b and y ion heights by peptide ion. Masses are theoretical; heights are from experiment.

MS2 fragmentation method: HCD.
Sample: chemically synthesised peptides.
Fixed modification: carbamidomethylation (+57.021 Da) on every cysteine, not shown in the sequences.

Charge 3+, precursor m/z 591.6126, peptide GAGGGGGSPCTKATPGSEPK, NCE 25
129.066[38%] b2
186.087[17%] b3
243.109[16%] b4
244.166[71%] y2
300.130[13%] b5
307.661[14%] y6 2+
529.738[7%] b13 2+
580.262[51%] b14 2+
614.314[100%] y6
636.816[13%] y12 2+
680.332[7%] y13 2+
708.843[16%] y14 2+
737.354[20%] y15 2+
765.336[24%] b18 2+
765.865[48%] y16 2+
794.375[36%] y17 2+
822.886[52%] y18 2+

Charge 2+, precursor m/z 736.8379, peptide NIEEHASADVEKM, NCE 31
150.058[17%] y1
228.134[52%] b2
278.153[99%] y2
357.177[26%] b3
407.196[27%] y3
494.232[27%] y9 2+
623.274[56%] y11 2+
623.278[56%] b5
694.315[44%] b6
779.360[17%] y7
781.348[14%] b7
850.398[31%] y8
852.385[23%] b8
967.412[81%] b9
987.456[41%] y9
1066.480[63%] b10
1116.499[15%] y10
1195.523[100%] b11
1245.542[45%] y11

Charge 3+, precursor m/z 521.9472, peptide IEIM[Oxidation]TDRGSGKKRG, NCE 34
243.134[41%] b2
423.257[16%] y8 2+
480.770[5%] y9 2+
531.294[25%] y10 2+
604.812[38%] y11 2+
661.354[100%] y12 2+
725.875[88%] y13 2+

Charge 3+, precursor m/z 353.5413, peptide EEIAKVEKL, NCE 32
132.102[53%] y1
259.092[8%] b2
260.197[100%] y2
308.705[35%] y5 2+
344.224[51%] y6 2+
389.239[38%] y3
488.308[71%] y4
616.403[39%] y5
687.440[49%] y6

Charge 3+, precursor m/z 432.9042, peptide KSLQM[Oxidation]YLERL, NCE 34
132.102[100%] y1
216.134[2%] b2
229.142[4%] b4 2+
265.668[1%] y4 2+
288.203[8%] y2
302.660[6%] b5 2+
329.218[4%] b3
417.246[44%] y3
457.277[14%] b4
530.330[35%] y4
604.312[10%] b5
693.393[24%] y5
767.376[2%] b6
840.428[1%] y6

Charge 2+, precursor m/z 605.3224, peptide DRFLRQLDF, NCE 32
166.086[12%] y1
272.135[7%] b2
281.113[9%] y2
344.698[8%] b5 2+
408.727[6%] b6 2+
419.204[3%] b3
465.269[24%] b7 2+
522.783[99%] b8 2+
532.288[60%] b4
547.809[100%] y8 2+
678.357[4%] y5
688.389[4%] b5
791.441[9%] y6
938.509[19%] y7

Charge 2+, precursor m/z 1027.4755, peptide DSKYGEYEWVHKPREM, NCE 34
331.161[16%] b3
494.225[16%] b4
532.255[100%] y4
797.409[66%] y6
862.398[21%] y13 2+
926.446[18%] y14 2+
969.962[30%] y15 2+
1082.556[28%] y8
1211.599[18%] y9
1560.726[17%] y12

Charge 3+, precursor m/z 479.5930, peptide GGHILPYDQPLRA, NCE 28
228.650[21%] y4 2+
239.642[1%] b5 2+
246.156[4%] y2
252.109[9%] b3
288.169[12%] b6 2+
359.240[7%] y3
365.193[20%] b4
369.700[5%] b7 2+
427.214[10%] b8 2+
456.293[100%] y4
478.277[43%] b5
480.251[14%] y8 2+
575.330[14%] b6
584.352[18%] y5
596.311[9%] b11 2+
674.362[1%] b12 2+
699.378[20%] y6
738.393[13%] b7
853.420[10%] b8
862.442[2%] y7
981.479[3%] b9

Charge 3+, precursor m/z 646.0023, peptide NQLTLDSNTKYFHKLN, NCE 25
133.061[8%] y1
243.109[54%] b2
246.145[2%] y2
356.193[17%] b3
374.240[3%] y3
457.241[4%] b4
511.299[3%] y4
626.328[14%] y10 2+
658.367[2%] y5
683.841[18%] y11 2+
685.352[1%] b6
740.383[28%] y12 2+
790.907[81%] y13 2+
821.430[3%] y6
845.931[1%] b14 2+
847.449[100%] y14 2+
902.473[1%] b15 2+
911.478[3%] y15 2+

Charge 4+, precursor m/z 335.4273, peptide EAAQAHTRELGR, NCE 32
175.119[30%] y1
232.140[12%] y2
289.147[4%] b8 3+
290.163[25%] y7 3+
313.842[3%] y8 3+
315.688[6%] y5 2+
345.224[13%] y3
366.212[47%] y6 2+
380.207[4%] y10 3+
434.741[47%] y7 2+
470.260[100%] y8 2+
474.267[15%] y4
534.289[39%] y9 2+
569.807[13%] y10 2+
731.416[3%] y6

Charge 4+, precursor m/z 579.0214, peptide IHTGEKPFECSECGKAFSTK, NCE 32
147.113[18%] y1
248.160[9%] y2
251.150[91%] b2
335.193[11%] y3
341.200[1%] y6 2+
352.198[11%] b3
369.711[3%] y7 2+
409.219[1%] b4
449.726[14%] y8 2+
455.743[2%] b8 2+
482.261[10%] y4
514.247[2%] y9 2+
520.264[4%] b9 2+
538.262[6%] b5
549.910[24%] y14 3+
553.298[25%] y5
557.763[5%] y10 2+
592.608[6%] y15 3+
600.279[1%] b10 2+
635.622[2%] y16 3+
637.779[14%] y11 2+
643.795[3%] b11 2+
654.629[16%] y17 3+
666.357[3%] b6
681.393[4%] y6
688.312[100%] y18 3+
689.308[21%] b18 3+
702.300[16%] y12 2+
708.317[3%] b12 2+
722.991[3%] b19 3+
733.998[9%] y19 3+
738.414[11%] y7
775.834[12%] y13 2+
816.843[3%] b14 2+
824.361[46%] y14 2+
888.408[3%] y15 2+
898.445[10%] y8
981.440[3%] y17 2+
1027.488[3%] y9
1114.520[4%] y10
1274.550[3%] y11

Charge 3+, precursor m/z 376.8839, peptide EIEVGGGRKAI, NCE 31
132.102[16%] y1
203.139[4%] y2
243.134[5%] b2
301.193[11%] y6 2+
329.703[60%] y7 2+
379.238[17%] y8 2+
443.759[4%] y9 2+
487.335[1%] y4
544.357[5%] y5
601.378[13%] y6
658.399[100%] y7
757.468[6%] y8

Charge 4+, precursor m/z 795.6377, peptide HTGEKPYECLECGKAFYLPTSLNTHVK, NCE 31
147.113[14%] y1
239.114[20%] b2
246.181[6%] y2
383.240[4%] y3
407.198[4%] b7 2+
425.178[4%] b4
484.288[8%] y4
498.777[38%] y9 2+
551.735[5%] b9 2+
553.273[12%] b5
587.596[7%] b15 3+
598.331[10%] y5
608.277[11%] b10 2+
636.619[11%] b16 3+
672.798[10%] b11 2+
690.973[7%] b17 3+
711.415[4%] y6
728.668[5%] b18 3+
752.813[10%] b12 2+
781.324[6%] b13 2+
798.447[19%] y7
813.389[6%] b7
845.372[9%] b14 2+
880.890[7%] b15 2+
942.432[9%] b8
954.424[8%] b16 2+
996.547[100%] y9
1035.956[7%] b17 2+
1092.498[7%] b18 2+
1109.631[9%] y10
1272.695[5%] y11